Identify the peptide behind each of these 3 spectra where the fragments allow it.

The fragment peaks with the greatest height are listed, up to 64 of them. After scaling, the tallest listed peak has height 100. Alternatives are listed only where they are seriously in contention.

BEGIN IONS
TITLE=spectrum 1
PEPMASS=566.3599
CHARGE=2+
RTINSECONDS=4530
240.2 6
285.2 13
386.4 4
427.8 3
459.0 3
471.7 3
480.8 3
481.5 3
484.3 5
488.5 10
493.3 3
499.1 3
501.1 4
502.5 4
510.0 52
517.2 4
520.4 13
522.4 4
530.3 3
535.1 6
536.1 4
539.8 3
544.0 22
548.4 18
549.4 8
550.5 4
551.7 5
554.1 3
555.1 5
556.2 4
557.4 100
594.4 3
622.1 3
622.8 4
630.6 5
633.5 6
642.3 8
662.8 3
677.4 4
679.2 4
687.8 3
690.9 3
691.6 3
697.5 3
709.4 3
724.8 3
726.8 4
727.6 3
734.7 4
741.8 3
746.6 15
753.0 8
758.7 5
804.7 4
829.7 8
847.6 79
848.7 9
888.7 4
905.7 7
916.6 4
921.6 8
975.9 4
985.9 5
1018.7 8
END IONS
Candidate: (cam)-VKTLLPLYK (70%)
Fragment annotation: {"520.4": "y4", "633.5": "y5", "746.6": "y6", "847.6": "y7", "488.5": "y8++", "285.2": "b2", "386.4": "b3", "691.6": "b6-H2O", "804.7": "b7-H2O", "557.4": "precursor-H2O++", "848.7": "y7 isotope"}

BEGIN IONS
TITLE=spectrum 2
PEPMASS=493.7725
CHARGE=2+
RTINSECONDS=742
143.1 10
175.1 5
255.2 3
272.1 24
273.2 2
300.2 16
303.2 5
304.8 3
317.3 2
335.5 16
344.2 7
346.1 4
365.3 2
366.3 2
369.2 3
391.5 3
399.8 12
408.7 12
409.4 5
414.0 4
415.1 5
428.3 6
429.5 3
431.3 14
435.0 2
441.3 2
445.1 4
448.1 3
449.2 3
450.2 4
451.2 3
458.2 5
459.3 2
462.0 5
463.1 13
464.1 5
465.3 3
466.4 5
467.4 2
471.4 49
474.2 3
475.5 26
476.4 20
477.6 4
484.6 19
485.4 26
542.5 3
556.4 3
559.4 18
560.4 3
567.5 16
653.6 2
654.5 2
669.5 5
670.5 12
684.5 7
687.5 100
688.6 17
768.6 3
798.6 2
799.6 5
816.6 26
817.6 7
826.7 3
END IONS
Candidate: (cam)-IEQQQKR (85%)
Fragment annotation: {"303.2": "y2", "431.3": "y3", "559.4": "y4", "687.5": "y5", "816.6": "y6", "300.2": "b2", "428.3": "b3", "556.4": "b4", "684.5": "b5", "542.5": "y4-NH3", "670.5": "y5-NH3", "799.6": "y6-NH3", "399.8": "y6-H2O++", "143.1": "a1", "272.1": "a2", "484.6": "precursor-H2O++", "560.4": "y4 isotope", "688.6": "y5 isotope", "817.6": "y6 isotope"}

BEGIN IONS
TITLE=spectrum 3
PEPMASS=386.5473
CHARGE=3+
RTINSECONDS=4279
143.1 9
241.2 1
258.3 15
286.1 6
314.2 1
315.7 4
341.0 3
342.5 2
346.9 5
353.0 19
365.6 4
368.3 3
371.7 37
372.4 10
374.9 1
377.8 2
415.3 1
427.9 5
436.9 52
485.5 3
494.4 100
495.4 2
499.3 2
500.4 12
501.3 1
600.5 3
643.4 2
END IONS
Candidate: (cam)-LDELDALRR (85%)
Fragment annotation: {"315.7": "y5++", "436.9": "y7++", "494.4": "y8++", "286.1": "b2", "643.4": "b5", "427.9": "y7-H2O++", "485.5": "y8-H2O++", "143.1": "a1", "258.3": "y4++ or a2"}

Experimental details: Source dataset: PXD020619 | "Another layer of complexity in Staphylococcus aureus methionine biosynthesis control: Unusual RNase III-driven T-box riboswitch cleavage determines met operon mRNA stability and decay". organism=Staphylococcus aureus subsp. aureus str. Newman. Digestion protease: trypsin. Fragmentation | CID. Fragments were measured at unit resolution, so match them within 0.5 m/z.